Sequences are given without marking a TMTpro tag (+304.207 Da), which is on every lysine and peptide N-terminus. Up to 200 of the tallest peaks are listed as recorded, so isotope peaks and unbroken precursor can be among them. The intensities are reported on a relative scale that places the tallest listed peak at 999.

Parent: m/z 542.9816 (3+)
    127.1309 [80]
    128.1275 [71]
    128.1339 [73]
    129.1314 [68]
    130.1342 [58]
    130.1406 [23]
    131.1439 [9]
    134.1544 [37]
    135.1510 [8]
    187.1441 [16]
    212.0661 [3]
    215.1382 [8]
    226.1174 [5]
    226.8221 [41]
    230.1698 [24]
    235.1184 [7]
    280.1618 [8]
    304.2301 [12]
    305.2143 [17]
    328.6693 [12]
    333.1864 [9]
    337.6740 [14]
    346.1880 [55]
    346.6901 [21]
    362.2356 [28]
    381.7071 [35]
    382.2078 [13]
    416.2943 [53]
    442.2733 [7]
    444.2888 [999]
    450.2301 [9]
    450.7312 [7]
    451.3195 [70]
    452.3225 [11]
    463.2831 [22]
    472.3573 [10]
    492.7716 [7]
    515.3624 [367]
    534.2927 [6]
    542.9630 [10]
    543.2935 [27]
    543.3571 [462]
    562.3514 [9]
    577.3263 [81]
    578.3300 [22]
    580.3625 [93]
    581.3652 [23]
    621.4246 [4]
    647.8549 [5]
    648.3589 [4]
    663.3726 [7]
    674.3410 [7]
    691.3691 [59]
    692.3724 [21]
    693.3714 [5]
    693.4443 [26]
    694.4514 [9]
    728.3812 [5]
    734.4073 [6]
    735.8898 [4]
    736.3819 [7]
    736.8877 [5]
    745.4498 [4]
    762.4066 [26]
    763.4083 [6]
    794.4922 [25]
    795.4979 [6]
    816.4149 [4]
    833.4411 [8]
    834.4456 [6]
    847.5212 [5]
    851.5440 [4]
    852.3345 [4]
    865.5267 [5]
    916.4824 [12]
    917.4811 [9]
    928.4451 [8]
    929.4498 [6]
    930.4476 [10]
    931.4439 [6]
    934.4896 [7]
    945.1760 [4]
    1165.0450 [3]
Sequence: GTNNAATLEK (high, 99%)
Mods: only the fixed ones
Error: -0.3 ppm
Share of listed intensity explained: 31%
Bonds covered: 9 of 9
Assigned peaks:
127.1309  reporter
128.1275  reporter
128.1339  reporter
129.1314  reporter
130.1342  reporter
130.1406  reporter
131.1439  reporter
134.1544  reporter
135.1510  reporter
305.2143  intact tag
362.2356  b1
451.3195  y1
452.3225  y1 isotope
463.2831  b2
562.3514  y2-H2O
577.3263  b3
578.3300  b3 isotope
580.3625  y2
581.3652  y2 isotope
663.3726  a4
674.3410  b4-NH3
691.3691  b4
692.3724  b4 isotope
693.3714  b4 2nd isotope
693.4443  y3
694.4514  y3 isotope
734.4073  a5
762.4066  b5
763.4083  b5 isotope
794.4922  y4
795.4979  y4 isotope
816.4149  b6-NH3
833.4411  b6
834.4456  b6 isotope
847.5212  y5-H2O
865.5267  y5
916.4824  b7-H2O
917.4811  b7-H2O isotope
934.4896  b7

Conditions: The protease here was trypsin. The instrument in this experiment was Orbitrap Fusion Lumos.